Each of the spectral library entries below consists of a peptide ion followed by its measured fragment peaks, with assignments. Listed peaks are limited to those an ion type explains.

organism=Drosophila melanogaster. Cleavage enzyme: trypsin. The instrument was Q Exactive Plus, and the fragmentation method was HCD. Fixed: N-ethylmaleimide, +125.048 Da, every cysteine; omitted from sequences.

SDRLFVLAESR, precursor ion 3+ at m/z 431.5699
102.0554 9 imm(E)
112.0874 6 imm(R-NH3)
120.0811 66 imm(F)
157.1337 8 internal LA-CO
158.0925 6 y1-NH3
175.1191 28 y1
185.1284 7 internal LA
245.1246 9 y2-NH3
262.1511 46 y2
288.1609 9 y5++
359.1682 8 b3
391.1936 38 y3
462.2310 100 y4
472.2517 10 b4
575.3149 60 y5
591.3249 11 a5
619.3199 58 b5
674.3851 9 y6
690.3948 24 a6
718.3885 60 b6
831.4685 9 b7
Confidence: 99%